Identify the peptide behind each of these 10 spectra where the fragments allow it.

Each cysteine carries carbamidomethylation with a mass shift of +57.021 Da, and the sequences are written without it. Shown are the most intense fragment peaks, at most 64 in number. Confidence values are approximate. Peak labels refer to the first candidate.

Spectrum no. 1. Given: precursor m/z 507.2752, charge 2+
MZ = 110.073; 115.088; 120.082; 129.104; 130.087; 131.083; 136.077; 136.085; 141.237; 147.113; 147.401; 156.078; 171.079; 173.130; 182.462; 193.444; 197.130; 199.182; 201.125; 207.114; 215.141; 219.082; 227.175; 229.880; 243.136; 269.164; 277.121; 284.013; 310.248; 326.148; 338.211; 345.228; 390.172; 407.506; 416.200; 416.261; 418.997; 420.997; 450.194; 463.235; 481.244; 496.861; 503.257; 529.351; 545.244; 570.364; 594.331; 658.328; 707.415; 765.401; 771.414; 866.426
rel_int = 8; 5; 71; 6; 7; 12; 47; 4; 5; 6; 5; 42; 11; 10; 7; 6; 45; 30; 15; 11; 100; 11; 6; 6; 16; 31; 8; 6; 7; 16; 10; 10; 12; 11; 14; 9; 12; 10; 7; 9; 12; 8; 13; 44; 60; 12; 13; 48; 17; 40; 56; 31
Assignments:
y1 +H	156.078
y2 +I	269.164
y3 +M(ox)	416.200
y4 +E	545.244
y5 +L	658.328
y6 +L	771.414
b2 +EI	243.136
y4-CH4SO	481.244
y5-CH4SO	594.331
y6-CH4SO	707.415
b3-H2O	338.211
a2	215.141
int(LEM(ox))	390.172
int(LLEM(ox))	503.257
immonium H	110.073
Best match: EILLEM(ox)IH (confidence 99%)
Theoretical neutral mass: 1012.5263 Da | Taxon: Homo sapiens | Measured neutral mass: 1012.536 Da | Order not shown by the fragments: E1-I2

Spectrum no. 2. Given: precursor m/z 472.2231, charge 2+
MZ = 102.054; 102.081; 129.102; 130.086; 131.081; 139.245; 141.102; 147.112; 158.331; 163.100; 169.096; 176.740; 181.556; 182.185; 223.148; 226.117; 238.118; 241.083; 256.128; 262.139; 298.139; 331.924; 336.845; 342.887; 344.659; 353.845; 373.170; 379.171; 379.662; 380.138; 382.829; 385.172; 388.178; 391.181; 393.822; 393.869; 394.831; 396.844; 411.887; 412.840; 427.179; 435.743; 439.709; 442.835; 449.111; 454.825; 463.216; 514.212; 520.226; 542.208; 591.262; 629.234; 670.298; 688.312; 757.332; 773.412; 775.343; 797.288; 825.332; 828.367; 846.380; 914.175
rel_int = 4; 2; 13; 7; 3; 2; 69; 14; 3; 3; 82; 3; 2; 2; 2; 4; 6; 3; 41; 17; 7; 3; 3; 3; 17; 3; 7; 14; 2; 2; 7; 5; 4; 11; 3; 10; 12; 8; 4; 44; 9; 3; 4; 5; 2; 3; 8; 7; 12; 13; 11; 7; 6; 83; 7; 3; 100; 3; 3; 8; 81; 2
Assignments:
y1 +K	147.112
y2 +D	262.139
y3 +E	391.181
y4 +E	520.226
y5 +A	591.262
y6 +P	688.312
y6²⁺	344.659
y7 +S	775.343
y7²⁺	388.178
y8 +A	846.380
b2 +PA	169.096
b3 +S	256.128
y1-H2O	129.102
y1-NH3	130.086
y3-H2O	373.170
y6-H2O	670.298
y7-H2O	757.332
y7-H2O²⁺	379.171
y7-NH3²⁺	379.662
y8-H2O	828.367
b3-H2O	238.118
a2	141.102
p-H2O²⁺	463.216
int(PAE)	298.139
int(SPAE)	385.172
int(PAEE)	427.179
int(PAEED)	542.208
immonium E	102.054
Best match: PASPAEEDK (confidence 99%)
Theoretical neutral mass: 942.4294 Da | Taxon: Homo sapiens | Measured neutral mass: 942.432 Da | Order not shown by the fragments: none

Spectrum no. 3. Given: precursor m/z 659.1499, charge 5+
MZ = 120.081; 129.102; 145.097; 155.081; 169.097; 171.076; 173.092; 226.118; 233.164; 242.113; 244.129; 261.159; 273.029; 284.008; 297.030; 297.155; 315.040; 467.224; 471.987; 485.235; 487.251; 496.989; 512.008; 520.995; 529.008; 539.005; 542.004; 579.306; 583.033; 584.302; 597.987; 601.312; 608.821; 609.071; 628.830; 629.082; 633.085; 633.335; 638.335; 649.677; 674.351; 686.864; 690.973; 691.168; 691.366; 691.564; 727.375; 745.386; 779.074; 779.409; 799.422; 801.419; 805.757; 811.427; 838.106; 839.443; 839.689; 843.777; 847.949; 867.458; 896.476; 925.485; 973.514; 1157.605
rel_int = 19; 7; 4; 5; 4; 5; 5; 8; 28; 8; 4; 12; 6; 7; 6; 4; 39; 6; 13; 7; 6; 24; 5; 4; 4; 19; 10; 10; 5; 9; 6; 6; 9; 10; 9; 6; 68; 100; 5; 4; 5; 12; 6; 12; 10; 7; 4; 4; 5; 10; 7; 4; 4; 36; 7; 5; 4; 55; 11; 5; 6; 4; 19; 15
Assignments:
y10	1157.605
y10²⁺	579.306
y12²⁺ +SK	686.864
y16³⁺	597.987
y18²⁺ +PG	973.514
y22³⁺	779.074
y23³⁺ +P	811.427
y24³⁺ +P	843.777
y25³⁺ +A	867.458
b2 +FL	261.159
y1-H2O	129.102
b7-H2O	674.351
b8-H2O	745.386
a2	233.164
int(TAA-H2O)	226.118
int(TAA)	244.129
int(PSSSK)	487.251
int(PPSSSK)	584.302
immonium F	120.081
y22³⁺ M+1	779.409
Best match: FLSTAATAPPSSSKPGPPPQSKPNSSFRPPQK (confidence 90%)
Theoretical neutral mass: 3290.7048 Da | Taxon: Homo sapiens | Measured neutral mass: 3290.713 Da | Order not shown by the fragments: F1-L2, S3-T7, S11-K14, P15-G16, P17-Q20, S21-K22, P23-K32

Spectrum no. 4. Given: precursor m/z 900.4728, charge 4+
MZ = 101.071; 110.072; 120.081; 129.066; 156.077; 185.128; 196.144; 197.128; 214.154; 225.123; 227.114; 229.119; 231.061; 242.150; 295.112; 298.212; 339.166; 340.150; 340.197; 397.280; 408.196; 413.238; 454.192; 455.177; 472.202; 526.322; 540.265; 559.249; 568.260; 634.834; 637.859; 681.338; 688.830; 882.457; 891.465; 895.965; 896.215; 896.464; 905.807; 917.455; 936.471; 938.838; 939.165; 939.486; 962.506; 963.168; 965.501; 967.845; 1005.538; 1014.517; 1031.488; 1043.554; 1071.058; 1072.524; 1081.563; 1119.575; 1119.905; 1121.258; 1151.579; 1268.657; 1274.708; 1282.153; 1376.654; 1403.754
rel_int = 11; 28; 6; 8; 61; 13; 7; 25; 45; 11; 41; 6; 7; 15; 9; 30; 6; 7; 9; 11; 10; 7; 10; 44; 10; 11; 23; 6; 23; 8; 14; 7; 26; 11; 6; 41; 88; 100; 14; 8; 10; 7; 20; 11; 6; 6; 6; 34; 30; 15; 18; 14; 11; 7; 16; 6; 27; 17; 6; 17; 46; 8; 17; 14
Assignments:
y1 +H	156.077
y2 +A	227.114
y3 +I	340.197
y11	1268.657
y11²⁺	634.834
y20²⁺	1151.579
y24³⁺	905.807
y25³⁺ +V	938.838
y26³⁺ +S	967.845
y27³⁺ +L	1005.538
y29³⁺ +DI	1081.563
y30³⁺ +D	1119.905
b2 +QI	242.150
b4 +DD	472.202
b2-NH3	225.123
b3-H2O	339.166
b3-NH3	340.150
b4-H2O	454.192
b4-NH3	455.177
b5-NH3	568.260
b6-NH3	681.338
a1	101.071
a2	214.154
p-H2O⁴⁺	895.965
p-NH3⁴⁺	896.215
int(LA)	185.128
int(ID)	229.119
int(DD)	231.061
int(LIA)	298.212
immonium H	110.072
p-NH3⁴⁺ M+1	896.464
y25³⁺ M+1	939.165
Best match: QIDDILSVASVRPAVLQVECHPYLAQNELIAH (confidence 90%)
Theoretical neutral mass: 3597.8614 Da | Taxon: Homo sapiens | Measured neutral mass: 3597.862 Da | Order not shown by the fragments: Q1-I2, A9-R12, P13-H21, P22-L29

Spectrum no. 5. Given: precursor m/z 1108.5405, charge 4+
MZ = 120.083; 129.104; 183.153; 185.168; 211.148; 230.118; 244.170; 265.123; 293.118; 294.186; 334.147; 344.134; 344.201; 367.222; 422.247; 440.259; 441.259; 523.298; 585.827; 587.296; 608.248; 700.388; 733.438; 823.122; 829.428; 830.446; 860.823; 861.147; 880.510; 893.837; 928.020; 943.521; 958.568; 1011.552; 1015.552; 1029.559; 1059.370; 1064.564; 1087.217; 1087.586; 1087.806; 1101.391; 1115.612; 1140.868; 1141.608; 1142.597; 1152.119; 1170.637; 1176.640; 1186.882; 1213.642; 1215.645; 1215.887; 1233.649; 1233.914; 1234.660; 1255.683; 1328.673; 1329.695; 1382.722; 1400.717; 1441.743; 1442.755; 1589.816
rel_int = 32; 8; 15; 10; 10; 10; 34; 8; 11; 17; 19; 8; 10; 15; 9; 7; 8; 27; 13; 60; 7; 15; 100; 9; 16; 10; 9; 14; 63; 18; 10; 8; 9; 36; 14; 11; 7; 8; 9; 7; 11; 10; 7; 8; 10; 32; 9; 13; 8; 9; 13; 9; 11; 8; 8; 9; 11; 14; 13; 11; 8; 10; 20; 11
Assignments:
y2 +FK	294.186
y3 +Q	422.247
y4 +T	523.298
y6 +PI	733.438
y6²⁺	367.222
y7 +F	880.510
y8 +M	1011.552
y9 +M	1142.597
y10 +A	1213.642
y1-H2O	129.104
b14-NH3	1589.816
int(PITQ)	440.259
immonium F	120.083
Best match: (ac)-VMSSTLQQFSKVIDELSSCHAVLSTQLADAMMFPITQFK (confidence 60%); something else (confidence 40%)
Measured neutral mass: 4430.133 Da

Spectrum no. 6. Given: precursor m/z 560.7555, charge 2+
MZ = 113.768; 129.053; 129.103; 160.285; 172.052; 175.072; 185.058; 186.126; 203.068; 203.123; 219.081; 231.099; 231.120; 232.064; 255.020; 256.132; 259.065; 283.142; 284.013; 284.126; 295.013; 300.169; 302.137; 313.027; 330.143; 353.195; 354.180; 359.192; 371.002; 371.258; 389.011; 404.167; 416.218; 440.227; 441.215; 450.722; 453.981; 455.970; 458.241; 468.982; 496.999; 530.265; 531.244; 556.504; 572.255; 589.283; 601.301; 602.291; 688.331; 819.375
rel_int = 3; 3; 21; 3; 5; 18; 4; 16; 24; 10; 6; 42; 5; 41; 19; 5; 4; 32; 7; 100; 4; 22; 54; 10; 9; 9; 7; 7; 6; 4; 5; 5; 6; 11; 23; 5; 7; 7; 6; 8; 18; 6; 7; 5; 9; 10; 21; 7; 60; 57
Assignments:
y2 +PD	231.099
y3 +K	359.192
y4 +G	416.218
y5 +N	530.265
y6 +A	601.301
y7 +S	688.331
y8 +M	819.375
b2 +DS	203.068
b3 +V	302.137
y9-H2O²⁺	450.722
b2-H2O	185.058
b3-H2O	284.126
a2	175.072
int(GK)	186.126
int(VM-CO)	203.123
int(MS)	219.081
int(VM)	231.120
int(NGK)	300.169
int(SANG)	330.143
Best match: DSVMSANGKPD (confidence 99%)
Theoretical neutral mass: 1119.4866 Da | Taxon: Homo sapiens | Measured neutral mass: 1119.496 Da | Order not shown by the fragments: D1-S2, P10-D11

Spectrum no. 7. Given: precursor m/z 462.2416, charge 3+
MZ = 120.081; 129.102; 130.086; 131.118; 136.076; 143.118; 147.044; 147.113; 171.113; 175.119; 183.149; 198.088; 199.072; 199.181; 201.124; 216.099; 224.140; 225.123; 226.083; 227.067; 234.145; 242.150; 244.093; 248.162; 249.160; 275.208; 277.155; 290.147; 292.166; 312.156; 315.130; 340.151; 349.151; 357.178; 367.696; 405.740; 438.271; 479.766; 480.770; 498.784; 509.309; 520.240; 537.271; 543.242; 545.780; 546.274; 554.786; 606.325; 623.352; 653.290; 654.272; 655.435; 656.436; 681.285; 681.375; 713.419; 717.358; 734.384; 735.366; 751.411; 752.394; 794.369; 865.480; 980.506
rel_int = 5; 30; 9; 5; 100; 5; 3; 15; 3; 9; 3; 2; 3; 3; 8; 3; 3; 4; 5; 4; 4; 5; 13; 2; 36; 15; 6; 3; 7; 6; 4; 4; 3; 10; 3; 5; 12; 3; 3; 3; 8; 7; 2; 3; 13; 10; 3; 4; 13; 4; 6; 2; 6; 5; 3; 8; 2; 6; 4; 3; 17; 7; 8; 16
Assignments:
y1 +K	147.113
y2 +K	275.208
y3 +Y	438.271
y4 +A	509.309
y5 +N	623.352
y6 +E	752.394
y7 +I	865.480
y8 +D	980.506
y9²⁺ +Q	554.786
b2 +YL	277.155
b4 +QD	520.240
y1-H2O	129.102
y1-NH3	130.086
y5-NH3	606.325
y6-H2O	734.384
y6-NH3	735.366
y6-H2O²⁺	367.696
y9-H2O²⁺	545.780
y9-NH3²⁺	546.274
a2	249.160
int(QD-CO)	216.099
int(LQ)	242.150
int(QD)	244.093
int(YK)	292.166
int(ENA)	315.130
int(NAY)	349.151
int(LQD)	357.178
immonium Y	136.076
Best match: YLQDIENAYKK (confidence 99%)
Theoretical neutral mass: 1383.7034 Da | Taxon: Homo sapiens | Measured neutral mass: 1383.703 Da | Order not shown by the fragments: Y1-L2

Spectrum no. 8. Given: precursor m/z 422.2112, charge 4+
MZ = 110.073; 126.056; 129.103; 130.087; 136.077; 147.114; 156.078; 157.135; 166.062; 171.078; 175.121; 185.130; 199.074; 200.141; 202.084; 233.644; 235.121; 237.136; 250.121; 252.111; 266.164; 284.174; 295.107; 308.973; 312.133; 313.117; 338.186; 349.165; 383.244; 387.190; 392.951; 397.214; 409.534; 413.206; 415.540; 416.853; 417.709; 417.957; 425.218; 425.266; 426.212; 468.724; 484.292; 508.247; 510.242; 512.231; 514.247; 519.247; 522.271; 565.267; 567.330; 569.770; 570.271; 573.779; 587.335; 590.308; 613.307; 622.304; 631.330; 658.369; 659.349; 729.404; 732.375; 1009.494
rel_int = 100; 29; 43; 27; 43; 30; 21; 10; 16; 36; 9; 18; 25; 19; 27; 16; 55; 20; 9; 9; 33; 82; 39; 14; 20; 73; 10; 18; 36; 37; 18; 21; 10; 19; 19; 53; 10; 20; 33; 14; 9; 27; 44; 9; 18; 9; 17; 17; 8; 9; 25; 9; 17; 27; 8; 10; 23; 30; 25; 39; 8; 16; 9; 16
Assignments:
y1 +K	147.114
y2 +H	284.174
y3 +V	383.244
y4 +T	484.292
y5 +M(ox)	631.330
y6 +T	732.375
y8 +NY	1009.494
y9²⁺ +H	573.779
y10²⁺ +P	622.304
y1-H2O	129.103
y1-NH3	130.087
y2-H2O	266.164
y4-H2O²⁺	233.644
y5-CH4SO	567.330
y9-NH3²⁺	565.267
y10-CH4SO²⁺	590.308
b2-NH3	199.074
b3-H2O	312.133
b3-NH3	313.117
b4-H2O	425.218
b5-H2O	522.271
b7-H2O²⁺	387.190
b8-H2O²⁺	468.724
b9-H2O²⁺	519.247
p-H2O⁴⁺	417.709
p-NH3⁴⁺	417.957
int(SN)	202.084
int(PH)	235.121
int(VH)	237.136
int(HN)	252.111
int(TVH)	338.186
int(PHN)	349.165
int(PHNY)	512.231
immonium H	110.073
immonium Y	136.077
Best match: QSNLPHNYTM(ox)TVHK (confidence 99%)
Theoretical neutral mass: 1684.7991 Da | Taxon: Homo sapiens | Measured neutral mass: 1684.816 Da | Order not shown by the fragments: Q1-L4, N7-Y8

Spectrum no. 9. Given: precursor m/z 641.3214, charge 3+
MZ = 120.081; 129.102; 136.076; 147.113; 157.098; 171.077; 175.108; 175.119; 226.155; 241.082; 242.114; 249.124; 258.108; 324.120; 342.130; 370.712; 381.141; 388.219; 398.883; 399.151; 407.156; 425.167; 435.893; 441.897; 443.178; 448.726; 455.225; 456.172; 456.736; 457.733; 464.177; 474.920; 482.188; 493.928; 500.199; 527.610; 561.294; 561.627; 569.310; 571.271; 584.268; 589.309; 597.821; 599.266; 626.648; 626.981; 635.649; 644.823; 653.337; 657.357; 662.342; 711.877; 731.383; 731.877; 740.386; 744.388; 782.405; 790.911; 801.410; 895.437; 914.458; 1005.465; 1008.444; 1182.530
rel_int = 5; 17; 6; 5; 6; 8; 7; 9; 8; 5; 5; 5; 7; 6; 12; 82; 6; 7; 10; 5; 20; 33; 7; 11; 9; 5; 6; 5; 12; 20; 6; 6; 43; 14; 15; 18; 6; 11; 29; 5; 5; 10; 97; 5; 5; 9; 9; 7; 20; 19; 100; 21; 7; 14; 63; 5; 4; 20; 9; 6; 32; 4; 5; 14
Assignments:
y1 +R	175.119
y7²⁺	370.712
y9²⁺ +GD	456.736
y11²⁺ +PK	569.310
y12²⁺ +G	597.821
y13²⁺ +E	662.342
y14²⁺ +V	711.877
y15²⁺ +G	740.386
y16²⁺ +T	790.911
y16³⁺	527.610
y17³⁺ +T	561.294
b2 +(pyro)-QE	241.082
b3 +T	342.130
b4 +T	443.178
b5 +G	500.199
b6 +V	599.266
b12	1182.530
y9-NH3	895.437
y12-NH3²⁺	589.309
y13-H2O²⁺	653.337
y15-H2O²⁺	731.383
y15-NH3²⁺	731.877
y16-NH3²⁺	782.405
b3-H2O	324.120
b4-H2O	425.167
b5-H2O	482.188
a6	571.271
int(GV-CO)	129.102
int(GV)	157.098
int(PK)	226.155
y17³⁺ M+1	561.627
Best match: (pyro)-QETTGVEGPKGDTGPRGPR (confidence 90%)
Theoretical neutral mass: 1920.9290 Da | Taxon: Homo sapiens | Measured neutral mass: 1920.942 Da | Order not shown by the fragments: Q1-E2, P9-K10, G11-D12, T13-P18

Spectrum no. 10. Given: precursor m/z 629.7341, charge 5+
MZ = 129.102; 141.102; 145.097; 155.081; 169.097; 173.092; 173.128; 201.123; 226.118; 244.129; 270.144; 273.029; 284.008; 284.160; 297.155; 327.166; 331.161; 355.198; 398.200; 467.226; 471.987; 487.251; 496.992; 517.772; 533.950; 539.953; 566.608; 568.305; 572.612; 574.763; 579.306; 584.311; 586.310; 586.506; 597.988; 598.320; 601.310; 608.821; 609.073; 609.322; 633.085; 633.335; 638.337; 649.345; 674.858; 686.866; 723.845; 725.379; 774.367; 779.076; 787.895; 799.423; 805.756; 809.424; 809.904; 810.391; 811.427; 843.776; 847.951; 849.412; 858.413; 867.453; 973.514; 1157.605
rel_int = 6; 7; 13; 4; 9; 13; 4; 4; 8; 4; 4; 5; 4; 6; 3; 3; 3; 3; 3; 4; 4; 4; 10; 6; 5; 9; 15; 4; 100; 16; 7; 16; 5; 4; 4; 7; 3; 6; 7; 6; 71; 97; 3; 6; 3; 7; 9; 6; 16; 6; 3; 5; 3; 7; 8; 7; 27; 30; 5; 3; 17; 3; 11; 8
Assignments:
y10	1157.605
y10²⁺	579.306
y12²⁺ +SK	686.866
y14²⁺ +PQ	799.423
y15²⁺ +P	847.951
y16³⁺ +P	597.988
y18²⁺ +PG	973.514
y18³⁺	649.345
y22³⁺	779.076
y23³⁺ +P	811.427
y24³⁺ +P	843.776
y25³⁺ +A	867.453
b2 +LS	201.123
y1-H2O	129.102
b3-H2O	284.160
b4-H2O	355.198
b7-H2O	598.320
a2	173.128
int(TAA-H2O)	226.118
int(TAA)	244.129
int(TAP)	270.144
int(STAA)	331.161
int(PSSSK)	487.251
Best match: LSTAATAPPSSSKPGPPPQSKPNSSFRPPQK (confidence 90%)
Theoretical neutral mass: 3143.6364 Da | Taxon: Homo sapiens | Measured neutral mass: 3143.634 Da | Order not shown by the fragments: L1-S2, T3-T6, S10-K13, P14-G15, P18-Q19, S20-K21, P22-K31

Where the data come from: The sample under study is from Homo sapiens. Fragmentation = HCD.